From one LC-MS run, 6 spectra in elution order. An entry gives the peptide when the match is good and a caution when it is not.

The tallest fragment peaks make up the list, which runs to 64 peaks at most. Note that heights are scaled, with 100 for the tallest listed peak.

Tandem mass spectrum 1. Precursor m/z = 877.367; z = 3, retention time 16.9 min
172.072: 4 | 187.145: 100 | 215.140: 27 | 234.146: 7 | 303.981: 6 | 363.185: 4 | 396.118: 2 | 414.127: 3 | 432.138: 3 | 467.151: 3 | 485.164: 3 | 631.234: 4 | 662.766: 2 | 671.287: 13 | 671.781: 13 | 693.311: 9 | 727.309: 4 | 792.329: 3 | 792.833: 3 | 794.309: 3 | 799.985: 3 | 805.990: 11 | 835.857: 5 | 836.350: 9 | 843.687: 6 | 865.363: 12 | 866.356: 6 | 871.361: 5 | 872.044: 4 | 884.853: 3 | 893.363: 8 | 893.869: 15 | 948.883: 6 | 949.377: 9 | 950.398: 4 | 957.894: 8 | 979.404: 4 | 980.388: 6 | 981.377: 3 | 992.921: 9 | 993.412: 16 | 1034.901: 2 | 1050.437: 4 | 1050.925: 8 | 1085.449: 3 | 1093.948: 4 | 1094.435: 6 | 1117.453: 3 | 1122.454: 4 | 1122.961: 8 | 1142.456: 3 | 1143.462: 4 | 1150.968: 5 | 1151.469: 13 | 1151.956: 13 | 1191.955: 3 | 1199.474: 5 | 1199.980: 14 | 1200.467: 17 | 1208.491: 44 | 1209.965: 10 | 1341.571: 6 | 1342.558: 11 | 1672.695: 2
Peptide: TLNGGSDAQDSNQPQHN[+0.9840]GDSNEESK (prob. 95%)
Modified residues: deamidation on N17; Share of listed intensity explained: 71%; Cleavages seen: 18 of 24; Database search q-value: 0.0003; From protein: PC4 and SFRS1-interacting protein (PSIP1, Q8MJG1); Residues: 477-501; Taxon: Bos taurus; Precursor neutral mass: 2629.079 Da
Peaks accounted for:
| m/z | ion |
|---|---|
| 172.072 | internal NG |
| 187.145 | a2 |
| 215.140 | b2 |
| 234.146 | y2 |
| 363.185 | y3 |
| 662.766 | y12-H2O 2+ |
| 671.781 | y12 2+ |
| 693.311 | y6 |
| 727.309 | y13-NH3 2+ |
| 792.833 | y14 2+ |
| 805.990 | y23 3+ |
| 836.350 | y15 2+ |
| 843.687 | y24 3+ |
| 865.363 | y8 |
| 871.361 | prec-H2O 3+ |
| 884.853 | y16-H2O 2+ |
| 893.869 | y16 2+ |
| 948.883 | y17-H2O 2+ |
| 949.377 | y17-NH3 2+ |
| 957.894 | y17 2+ |
| 980.388 | y9 |
| 993.412 | y18 2+ |
| 1050.925 | y19 2+ |
| 1085.449 | y20-H2O 2+ |
| 1094.435 | y20 2+ |
| 1117.453 | y10 |
| 1122.961 | y21 2+ |
| 1143.462 | b12-NH3 |
| 1151.469 | y22 2+ |
| 1199.474 | y23-H2O 2+ |
| 1199.980 | y23-NH3 2+ |
| 1208.491 | y23 2+ |
| 1342.558 | y12 |

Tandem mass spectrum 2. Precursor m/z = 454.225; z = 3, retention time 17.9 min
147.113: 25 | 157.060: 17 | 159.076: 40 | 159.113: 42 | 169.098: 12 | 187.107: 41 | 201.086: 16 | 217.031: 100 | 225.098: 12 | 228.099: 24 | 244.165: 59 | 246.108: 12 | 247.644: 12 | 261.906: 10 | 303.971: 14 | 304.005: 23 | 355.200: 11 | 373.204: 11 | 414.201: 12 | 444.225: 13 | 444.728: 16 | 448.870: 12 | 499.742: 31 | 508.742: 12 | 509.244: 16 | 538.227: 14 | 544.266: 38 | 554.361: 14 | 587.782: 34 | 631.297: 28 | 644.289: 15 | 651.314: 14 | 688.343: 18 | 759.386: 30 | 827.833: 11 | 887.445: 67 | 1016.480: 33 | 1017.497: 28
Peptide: VSSAEGAAK[+58.0055]EEPK (prob. 75%); or something else (prob. 25%)
Precursor neutral mass: 1359.653 Da
Peaks accounted for:
| m/z | ion |
|---|---|
| 147.113 | y1 |
| 159.076 | internal SA |
| 159.113 | a2 |
| 169.098 | b2-H2O |
| 187.107 | b2 |
| 201.086 | internal AE |
| 228.099 | internal SSA-H2O |
| 244.165 | y2 |
| 246.108 | internal SSA |
| 355.200 | y3-H2O |
| 373.204 | y3 |
| 444.225 | y8 2+ |
| 499.742 | y9-H2O 2+ |
| 508.742 | y9 2+ |
| 544.266 | y10 2+ |
| 587.782 | y11 2+ |
| 631.297 | y12 2+ |
| 688.343 | y5 |
| 759.386 | y6 |
| 887.445 | y8 |
| 1016.480 | y9 |

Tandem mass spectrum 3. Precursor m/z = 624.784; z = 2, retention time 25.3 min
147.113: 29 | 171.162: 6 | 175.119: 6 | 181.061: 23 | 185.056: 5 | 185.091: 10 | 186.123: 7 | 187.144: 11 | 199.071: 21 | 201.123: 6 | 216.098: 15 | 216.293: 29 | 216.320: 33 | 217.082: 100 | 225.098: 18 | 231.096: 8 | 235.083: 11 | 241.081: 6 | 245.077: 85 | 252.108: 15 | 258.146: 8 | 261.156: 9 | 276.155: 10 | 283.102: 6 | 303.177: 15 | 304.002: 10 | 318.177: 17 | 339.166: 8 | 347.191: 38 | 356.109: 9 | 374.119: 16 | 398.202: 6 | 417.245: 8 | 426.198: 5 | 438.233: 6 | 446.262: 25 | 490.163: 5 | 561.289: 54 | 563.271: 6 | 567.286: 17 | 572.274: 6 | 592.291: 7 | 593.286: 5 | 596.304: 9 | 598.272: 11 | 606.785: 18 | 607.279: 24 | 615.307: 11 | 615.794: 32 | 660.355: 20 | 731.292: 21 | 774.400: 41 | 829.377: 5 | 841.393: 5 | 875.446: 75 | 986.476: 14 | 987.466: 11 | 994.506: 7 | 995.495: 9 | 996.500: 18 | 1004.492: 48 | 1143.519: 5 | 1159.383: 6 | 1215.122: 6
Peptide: DEETNVDVAEK (prob. 99%)
Modified residues: none; Share of listed intensity explained: 53%; Cleavages seen: 9 of 10; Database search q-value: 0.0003; From protein: Monocarboxylate transporter 1 (SLC16A1, Q3MHW6); Residues: 464-474; Taxon: Bos taurus; Precursor neutral mass: 1247.553 Da
Peaks accounted for:
| m/z | ion |
|---|---|
| 147.113 | y1 |
| 216.098 | internal TN |
| 217.082 | a2 |
| 231.096 | internal ET |
| 245.077 | b2 |
| 258.146 | y2-H2O |
| 276.155 | y2 |
| 347.191 | y3 |
| 356.109 | b3-H2O |
| 374.119 | b3 |
| 446.262 | y4 |
| 561.289 | y5 |
| 660.355 | y6 |
| 774.400 | y7 |
| 875.446 | y8 |
| 986.476 | y9-H2O |
| 987.466 | y9-NH3 |
| 1004.492 | y9 |

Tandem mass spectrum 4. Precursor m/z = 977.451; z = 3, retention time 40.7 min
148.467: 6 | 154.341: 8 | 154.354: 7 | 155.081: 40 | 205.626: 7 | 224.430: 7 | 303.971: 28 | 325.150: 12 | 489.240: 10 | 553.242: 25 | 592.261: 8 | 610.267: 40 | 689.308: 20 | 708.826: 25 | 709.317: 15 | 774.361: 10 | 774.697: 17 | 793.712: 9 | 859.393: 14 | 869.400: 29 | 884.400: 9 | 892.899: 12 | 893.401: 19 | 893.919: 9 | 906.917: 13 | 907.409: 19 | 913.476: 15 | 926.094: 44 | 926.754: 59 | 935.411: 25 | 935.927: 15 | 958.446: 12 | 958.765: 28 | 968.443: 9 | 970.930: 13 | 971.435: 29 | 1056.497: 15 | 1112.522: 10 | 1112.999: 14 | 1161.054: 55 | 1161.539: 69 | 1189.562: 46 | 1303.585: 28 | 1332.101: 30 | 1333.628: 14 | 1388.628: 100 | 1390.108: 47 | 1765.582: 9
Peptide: GPP[+15.9949]GPMGPP[+15.9949]GLAGPP[+15.9949]GESGREGAP[+15.9949]GAEGSP[+15.9949]GR (prob. 35%); or something else (prob. 65%)
Precursor neutral mass: 2929.331 Da
Peaks accounted for:
| m/z | ion |
|---|---|
| 155.081 | b2 |
| 325.150 | b4 |
| 489.240 | y5 |
| 553.242 | b6 |
| 592.261 | b7-H2O |
| 610.267 | b7 |
| 689.308 | y7 |
| 708.826 | y15 2+ |
| 859.393 | y9 |
| 906.917 | y19 2+ |
| 926.094 | y30 3+ |
| 935.411 | y20 2+ |
| 958.446 | y31 3+ |
| 970.930 | y21 2+ |
| 971.435 | prec-H2O 3+ |
| 1112.522 | y24 2+ |
| 1112.999 | b25-NH3 2+ |
| 1161.054 | y25 2+ |
| 1189.562 | y26 2+ |
| 1303.585 | y28 2+ |
| 1332.101 | y29 2+ |
| 1388.628 | y30 2+ |

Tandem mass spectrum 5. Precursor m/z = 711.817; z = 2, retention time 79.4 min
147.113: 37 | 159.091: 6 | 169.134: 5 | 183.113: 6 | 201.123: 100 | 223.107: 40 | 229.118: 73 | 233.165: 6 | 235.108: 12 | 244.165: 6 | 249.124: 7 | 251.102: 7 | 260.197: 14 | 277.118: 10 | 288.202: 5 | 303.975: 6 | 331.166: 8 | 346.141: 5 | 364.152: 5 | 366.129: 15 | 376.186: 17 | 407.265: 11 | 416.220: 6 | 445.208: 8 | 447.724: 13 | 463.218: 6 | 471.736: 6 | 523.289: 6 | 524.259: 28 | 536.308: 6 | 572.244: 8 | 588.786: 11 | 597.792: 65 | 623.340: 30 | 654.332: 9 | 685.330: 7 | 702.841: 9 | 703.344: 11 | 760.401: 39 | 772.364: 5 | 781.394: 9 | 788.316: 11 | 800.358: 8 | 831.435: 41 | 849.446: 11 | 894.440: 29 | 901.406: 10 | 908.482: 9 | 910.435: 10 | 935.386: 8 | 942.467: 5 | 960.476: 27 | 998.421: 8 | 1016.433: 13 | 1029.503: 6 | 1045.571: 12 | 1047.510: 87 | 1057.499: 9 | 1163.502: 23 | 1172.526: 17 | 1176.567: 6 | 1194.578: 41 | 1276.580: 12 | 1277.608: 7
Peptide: SYDFEFMQVEK (prob. 75%); or something else (prob. 25%)
Precursor neutral mass: 1421.619 Da
Peaks accounted for:
| m/z | ion |
|---|---|
| 147.113 | y1 |
| 223.107 | a2 |
| 251.102 | b2 |
| 366.129 | b3 |
| 781.394 | y6 |
| 910.435 | y7 |
| 1057.499 | y8 |
| 1172.526 | y9 |

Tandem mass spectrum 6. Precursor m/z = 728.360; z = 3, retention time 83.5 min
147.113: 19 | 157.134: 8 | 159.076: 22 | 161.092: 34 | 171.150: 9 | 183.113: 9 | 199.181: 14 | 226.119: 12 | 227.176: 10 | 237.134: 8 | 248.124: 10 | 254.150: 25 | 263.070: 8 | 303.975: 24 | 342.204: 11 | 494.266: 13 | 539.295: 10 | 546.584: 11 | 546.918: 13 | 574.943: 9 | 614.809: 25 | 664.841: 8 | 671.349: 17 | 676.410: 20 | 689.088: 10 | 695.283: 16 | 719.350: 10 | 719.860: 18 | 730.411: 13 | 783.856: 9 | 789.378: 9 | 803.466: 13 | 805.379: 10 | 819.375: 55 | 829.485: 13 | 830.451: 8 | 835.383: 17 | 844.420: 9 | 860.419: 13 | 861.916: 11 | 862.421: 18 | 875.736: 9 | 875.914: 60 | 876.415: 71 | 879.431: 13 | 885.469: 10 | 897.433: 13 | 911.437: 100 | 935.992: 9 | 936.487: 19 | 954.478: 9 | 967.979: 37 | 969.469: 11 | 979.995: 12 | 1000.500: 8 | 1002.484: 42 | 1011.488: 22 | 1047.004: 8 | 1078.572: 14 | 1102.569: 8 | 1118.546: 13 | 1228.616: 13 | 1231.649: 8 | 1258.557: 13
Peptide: FM[+15.9949]ERDPDELRFNAIALSAA at M+1 (prob. 98%)
Modified residues: oxidation on M2; Share of listed intensity explained: 42%; Cleavages seen: 9 of 18; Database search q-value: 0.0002; From protein: Ubiquitin carboxyl-terminal hydrolase isozyme L3 (UCHL3, Q2TBG8); Residues: 212-230; Taxon: Bos taurus; Precursor neutral mass: 2182.058 Da (M+1 peak)
Peaks accounted for:
| m/z | ion |
|---|---|
| 161.092 | y2 |
| 248.124 | y3 |
| 695.283 | b5 |
| 730.411 | y8 |
| 783.856 | b12 2+ |
| 819.375 | b13 2+ |
| 875.914 | b14 2+ |
| 876.415 | b14 2+ isotope |
| 911.437 | b15 2+ |
| 967.979 | b16 2+ |
| 1002.484 | b17-H2O 2+ |
| 1011.488 | b17 2+ |
| 1047.004 | b18 2+ |

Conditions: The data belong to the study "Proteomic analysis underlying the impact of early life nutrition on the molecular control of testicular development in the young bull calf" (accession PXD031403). The sample comes from Bos taurus. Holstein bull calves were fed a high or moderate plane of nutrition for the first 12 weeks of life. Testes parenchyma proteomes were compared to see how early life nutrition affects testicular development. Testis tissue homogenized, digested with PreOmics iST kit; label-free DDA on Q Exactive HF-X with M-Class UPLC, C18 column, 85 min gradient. Sample details: material: testes parenchyma. Proteins were digested with trypsin. The fragments were produced by HCD.